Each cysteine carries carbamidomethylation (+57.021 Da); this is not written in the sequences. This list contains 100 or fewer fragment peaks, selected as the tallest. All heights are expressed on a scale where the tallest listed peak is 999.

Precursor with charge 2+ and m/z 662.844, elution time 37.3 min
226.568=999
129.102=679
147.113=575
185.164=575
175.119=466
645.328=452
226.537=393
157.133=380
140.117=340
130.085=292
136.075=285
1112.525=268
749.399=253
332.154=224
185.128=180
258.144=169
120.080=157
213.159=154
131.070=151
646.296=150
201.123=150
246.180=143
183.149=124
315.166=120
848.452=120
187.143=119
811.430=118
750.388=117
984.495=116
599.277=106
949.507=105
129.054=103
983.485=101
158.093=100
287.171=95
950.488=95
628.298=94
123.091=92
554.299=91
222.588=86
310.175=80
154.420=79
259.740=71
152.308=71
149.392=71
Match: VIEGDLMKEYK (0.95)
Mods: none
Calculated mass: 1323.6744 Da
Share of listed intensity explained: 33%
Backbone bonds with an ion: 5 of 10
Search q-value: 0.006
Fragment ions: 147.113 = y1, 310.175 = y2, 811.430 = y6, 983.485 = y8, 1112.525 = y9, 213.159 = b2, 129.102 = y1-H2O, 130.085 = y1-NH3, 185.164 = a2, 136.075 = imm. Y, 984.495 = y8+i

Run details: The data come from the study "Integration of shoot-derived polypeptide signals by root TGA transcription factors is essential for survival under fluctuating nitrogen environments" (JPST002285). The sample material stems from Arabidopsis thaliana. The study asks how root TGA1 and TGA4 transcription factors integrate shoot-derived nitrogen deficiency signals (CEPD1, CEPD2, CEPDL2) and sufficiency signals (GrxS1-S8) to regulate high-affinity nitrate uptake in Arabidopsis. Protease: trypsin. Acquisition details: instrument Orbitrap Exploris 480, fragmentation HCD.